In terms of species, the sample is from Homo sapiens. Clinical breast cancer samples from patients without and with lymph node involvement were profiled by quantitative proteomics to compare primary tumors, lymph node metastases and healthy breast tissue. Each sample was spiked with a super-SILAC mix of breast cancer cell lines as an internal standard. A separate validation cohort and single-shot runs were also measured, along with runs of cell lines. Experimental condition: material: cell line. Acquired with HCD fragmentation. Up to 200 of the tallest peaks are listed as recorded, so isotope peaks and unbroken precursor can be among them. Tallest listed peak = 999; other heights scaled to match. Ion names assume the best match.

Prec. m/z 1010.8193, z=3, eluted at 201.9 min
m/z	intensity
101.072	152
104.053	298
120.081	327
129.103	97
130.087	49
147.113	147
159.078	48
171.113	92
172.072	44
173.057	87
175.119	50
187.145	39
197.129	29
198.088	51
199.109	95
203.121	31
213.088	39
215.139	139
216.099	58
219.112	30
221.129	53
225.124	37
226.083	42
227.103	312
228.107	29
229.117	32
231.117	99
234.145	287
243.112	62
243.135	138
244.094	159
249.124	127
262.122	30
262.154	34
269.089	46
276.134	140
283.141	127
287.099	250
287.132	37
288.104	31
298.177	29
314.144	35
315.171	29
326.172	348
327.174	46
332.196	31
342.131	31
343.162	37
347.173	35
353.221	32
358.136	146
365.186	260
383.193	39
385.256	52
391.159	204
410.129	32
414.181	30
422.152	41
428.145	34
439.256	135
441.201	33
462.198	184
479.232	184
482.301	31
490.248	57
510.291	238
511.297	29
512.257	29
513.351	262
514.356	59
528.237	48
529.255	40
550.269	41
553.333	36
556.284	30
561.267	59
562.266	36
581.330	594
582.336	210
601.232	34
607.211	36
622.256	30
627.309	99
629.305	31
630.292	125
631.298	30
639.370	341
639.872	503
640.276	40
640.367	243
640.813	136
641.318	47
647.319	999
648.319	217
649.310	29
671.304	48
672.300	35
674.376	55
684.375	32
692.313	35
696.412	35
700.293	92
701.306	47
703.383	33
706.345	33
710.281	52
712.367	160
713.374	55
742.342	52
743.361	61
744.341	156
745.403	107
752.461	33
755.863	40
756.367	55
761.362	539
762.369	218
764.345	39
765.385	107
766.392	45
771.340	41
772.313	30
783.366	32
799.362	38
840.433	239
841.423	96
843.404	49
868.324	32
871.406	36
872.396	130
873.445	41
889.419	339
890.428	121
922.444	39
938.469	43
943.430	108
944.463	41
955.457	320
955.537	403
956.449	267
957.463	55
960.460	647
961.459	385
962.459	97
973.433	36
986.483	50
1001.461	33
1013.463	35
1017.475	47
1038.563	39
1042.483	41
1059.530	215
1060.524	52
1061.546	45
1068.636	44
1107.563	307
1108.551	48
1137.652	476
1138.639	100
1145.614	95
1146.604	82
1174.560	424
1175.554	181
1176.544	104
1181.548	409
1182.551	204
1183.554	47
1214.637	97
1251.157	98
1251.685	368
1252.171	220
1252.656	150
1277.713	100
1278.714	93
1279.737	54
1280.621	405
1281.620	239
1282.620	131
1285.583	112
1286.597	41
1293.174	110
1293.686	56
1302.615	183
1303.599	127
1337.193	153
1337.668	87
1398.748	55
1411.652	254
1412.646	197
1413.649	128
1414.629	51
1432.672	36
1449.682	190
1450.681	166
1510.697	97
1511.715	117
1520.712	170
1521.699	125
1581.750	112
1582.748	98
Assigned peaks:
101.072 → imm(Q)
104.053 → imm(M)
120.081 → imm(F)
129.103 → y1-H2O
130.087 → y1-NH3
147.113 → y1
171.113 → int VA
199.109 → a2
203.121 → int VM-CO
213.088 → int DP
216.099 → int QD-CO
219.112 → int AF
227.103 → b2
228.107 → b2 isotope
229.117 → int EV
231.117 → int VM
234.145 → y2
244.094 → int QD
276.134 → int FQ
283.141 → int NPA
298.177 → a3
314.144 → int AQN
326.172 → b3
327.174 → b3 isotope
342.131 → int DPE
343.162 → int QDV
347.173 → y3-H2O
365.186 → y3
391.159 → int FQD
414.181 → int PANM
439.256 → b4
441.201 → int DPEV
462.198 → y4-NH3
479.232 → y4
482.301 → a5
510.291 → b5
511.297 → b5 isotope
550.269 → y5
553.333 → a6
556.284 → int PEVMV
581.330 → b6
582.336 → b6 isotope
629.305 → y6-H2O
630.292 → y6-NH3
631.298 → y6-NH3 isotope
647.319 → y6
648.319 → y6 isotope
684.375 → a7
712.367 → b7
713.374 → b7 isotope
744.341 → y7-NH3
761.362 → y7
762.369 → y7 isotope
840.433 → b8
871.406 → y8-H2O
872.396 → y8-NH3
889.419 → y8
890.428 → y8 isotope
943.430 → y9-NH3
955.457 → b9
960.460 → y9
961.459 → y9 isotope
962.459 → y9 2nd isotope
1059.530 → y10
1174.560 → y11
1175.554 → y11 isotope
1181.548 → b11
1182.551 → b11 isotope
1183.554 → b11 2nd isotope
1280.621 → b12
1281.620 → b12 isotope
1282.620 → b12 2nd isotope
1285.583 → y12-NH3
1302.615 → y12
1411.652 → b13
1412.646 → b13 isotope
1413.649 → b13 2nd isotope
1449.682 → y13
1450.681 → y13 isotope
1520.712 → y14
Candidate: PEVLAAMQDPEVMVAFQDVAQNPANMSK [99%]
Formula: C130H208N34O43S3
Mass error: +2.1 ppm
Intensity explained: 58%
Cleavages seen: 25 of 27
Source protein: Hsc70-interacting protein (ST13, P50502)
Protein positions: 320-347
Taxon: Homo sapiens
Measured neutral mass: 3029.436 Da